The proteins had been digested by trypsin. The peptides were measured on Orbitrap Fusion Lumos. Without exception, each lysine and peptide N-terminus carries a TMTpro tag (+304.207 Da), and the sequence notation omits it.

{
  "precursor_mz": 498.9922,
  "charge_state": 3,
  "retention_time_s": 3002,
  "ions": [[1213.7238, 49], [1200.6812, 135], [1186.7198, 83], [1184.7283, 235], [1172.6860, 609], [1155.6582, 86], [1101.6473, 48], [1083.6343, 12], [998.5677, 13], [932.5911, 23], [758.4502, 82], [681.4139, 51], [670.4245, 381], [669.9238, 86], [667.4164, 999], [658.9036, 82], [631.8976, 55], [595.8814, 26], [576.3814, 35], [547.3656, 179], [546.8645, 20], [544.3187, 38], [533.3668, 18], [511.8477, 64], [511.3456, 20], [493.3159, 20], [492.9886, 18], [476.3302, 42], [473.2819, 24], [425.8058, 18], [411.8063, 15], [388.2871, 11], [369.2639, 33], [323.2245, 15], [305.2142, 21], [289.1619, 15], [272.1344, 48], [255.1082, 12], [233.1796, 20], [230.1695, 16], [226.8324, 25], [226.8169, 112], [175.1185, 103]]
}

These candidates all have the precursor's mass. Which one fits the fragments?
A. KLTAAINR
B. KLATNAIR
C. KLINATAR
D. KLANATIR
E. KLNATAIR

It is A, KLTAAINR. Match counts for b and y ions: 10 for A, 6 for B, 4 for C, 4 for D and 4 for E.

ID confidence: 0.99
Annotated peaks:
m/z 175.1185: y1
m/z 272.1344: y2-NH3
m/z 289.1619: y2
m/z 305.2142: tag ion
m/z 369.2639: b1 2+
m/z 425.8058: b2 2+
m/z 473.2819: y4
m/z 476.3302: b3 2+
m/z 492.9886: prec-H2O 3+
m/z 493.3159: prec-NH3 3+
m/z 511.8477: b4 2+
m/z 544.3187: y5
m/z 547.3656: b5 2+
m/z 758.4502: y7